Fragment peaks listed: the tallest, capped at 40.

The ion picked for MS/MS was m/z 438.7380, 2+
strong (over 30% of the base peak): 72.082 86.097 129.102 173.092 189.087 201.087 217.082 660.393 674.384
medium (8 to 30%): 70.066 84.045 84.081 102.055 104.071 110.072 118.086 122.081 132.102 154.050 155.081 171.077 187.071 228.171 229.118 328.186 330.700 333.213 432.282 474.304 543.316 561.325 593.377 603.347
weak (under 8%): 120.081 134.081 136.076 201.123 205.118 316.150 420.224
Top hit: SEVEVKSV (very strong, 99%)
Cleavages seen: 6 of 7
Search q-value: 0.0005
Neutral mass: 875.461 Da
Order not fixed by the main ion series: S1-E2
Labelled peaks: Imm-V 72.082, Imm-E-H2O 84.045, Imm-K-NH3 84.081, Imm-E 102.055, y1 118.086, a2 189.087, internal EV-CO 201.123, y2 205.118, b2 217.082, internal VK 228.171, internal EV 229.118, b3 316.150, internal VEV 328.186, y6^2+ 330.700, y3 333.213, y4 432.282, y5-H2O 543.316, y5 561.325, y6 660.393

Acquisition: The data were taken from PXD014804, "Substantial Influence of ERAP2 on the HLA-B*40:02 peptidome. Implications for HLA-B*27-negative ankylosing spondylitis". This one is from Homo sapiens. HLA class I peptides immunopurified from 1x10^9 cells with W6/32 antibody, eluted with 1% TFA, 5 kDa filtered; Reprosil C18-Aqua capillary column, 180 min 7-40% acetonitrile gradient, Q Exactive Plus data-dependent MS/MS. Sample details: strain: HMy2.C1R transfected with HLA-B*40:02; material: B lymphoblastoid cells; extract: HLA class I-bound peptides (W6/32 immunoaffinity, acid elution). Sample preparation did not include digestion with a protease. For these spectra the fragmentation method was HCD.